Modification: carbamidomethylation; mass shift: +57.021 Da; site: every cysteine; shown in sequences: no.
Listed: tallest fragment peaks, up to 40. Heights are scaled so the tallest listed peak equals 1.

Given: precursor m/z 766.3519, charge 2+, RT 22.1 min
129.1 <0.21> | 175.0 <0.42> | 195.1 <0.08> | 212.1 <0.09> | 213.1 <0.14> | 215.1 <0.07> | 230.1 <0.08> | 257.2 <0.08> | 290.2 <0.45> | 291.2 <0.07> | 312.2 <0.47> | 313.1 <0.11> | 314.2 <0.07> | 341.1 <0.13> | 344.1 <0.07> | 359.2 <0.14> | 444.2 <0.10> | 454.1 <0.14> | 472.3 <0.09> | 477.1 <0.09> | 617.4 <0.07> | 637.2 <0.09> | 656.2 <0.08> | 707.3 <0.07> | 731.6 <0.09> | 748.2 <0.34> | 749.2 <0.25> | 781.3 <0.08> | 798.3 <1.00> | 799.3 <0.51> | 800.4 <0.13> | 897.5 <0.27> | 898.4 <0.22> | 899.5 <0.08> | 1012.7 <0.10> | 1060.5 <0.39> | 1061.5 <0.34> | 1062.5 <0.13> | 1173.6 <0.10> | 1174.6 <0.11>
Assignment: GAQ[+0.9840]TLYVPNCDHR
Probability correct: 0.90
Theoretical neutral mass: 1530.6885 Da; Cleavages seen: 7 of 12; From protein: Insulin-like growth factor-binding protein 6 (IGFBP6, P24592); Location: 181-193; Neutral mass: 1530.689 Da
Fragment ions: y6 at 798.3, y6 isotope at 799.3, y2 at 312.2, y1 at 175.0, y8 at 1060.5, y7 at 897.5, b2 at 129.1, b4 at 359.2, b5-H2O at 454.1, b4-H2O at 341.1, a5 at 444.2, y9 at 1173.6, b5 at 472.3, y6-NH3 at 781.3, a3 at 230.1, b6-H2O at 617.4

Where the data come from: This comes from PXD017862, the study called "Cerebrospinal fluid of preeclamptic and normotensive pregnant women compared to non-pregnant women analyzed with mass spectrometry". The sample originates from Homo sapiens. Experimental condition: material: cerebrospinal fluid; clinical group: non-pregnant. The digestion used trypsin. Peptides were fragmented with HCD and the spectra were recorded on Orbitrap Fusion Lumos. MS2 resolution: low (0.5 m/z tolerance).